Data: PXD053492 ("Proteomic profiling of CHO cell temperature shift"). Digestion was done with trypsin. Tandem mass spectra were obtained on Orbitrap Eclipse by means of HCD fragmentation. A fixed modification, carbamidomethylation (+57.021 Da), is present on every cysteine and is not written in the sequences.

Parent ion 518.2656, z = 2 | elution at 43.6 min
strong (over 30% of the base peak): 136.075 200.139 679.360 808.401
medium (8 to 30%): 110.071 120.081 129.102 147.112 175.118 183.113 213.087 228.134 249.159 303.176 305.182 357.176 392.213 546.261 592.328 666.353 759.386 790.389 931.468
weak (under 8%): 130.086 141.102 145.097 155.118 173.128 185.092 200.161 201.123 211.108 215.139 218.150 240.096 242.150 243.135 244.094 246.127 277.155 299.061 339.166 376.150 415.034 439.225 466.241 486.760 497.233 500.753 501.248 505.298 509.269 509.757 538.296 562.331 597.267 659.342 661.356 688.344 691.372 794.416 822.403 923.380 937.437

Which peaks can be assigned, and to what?
y1	147.112
y2	218.150
y3	305.182
y4	392.213
y5	505.298
y6	592.328
y7	679.360
y8	808.401
b2	228.134
b3	357.176
y1-H2O	129.102
y1-NH3	130.086
y2-NH3	201.123
y7-H2O	661.356
y8-H2O	790.389
b2-NH3	211.108
b3-H2O	339.166
a2	200.139
precursor-NH3++	509.757
int LE-CO	215.139
int LE	243.135

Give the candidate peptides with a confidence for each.
1. NLESSLSSAK | 99%
Likely co-fragmented peptide: AGIQQVYTR (2+), giving y1 175.118, b3 242.150, y4 538.296, y5 666.353, y6 794.416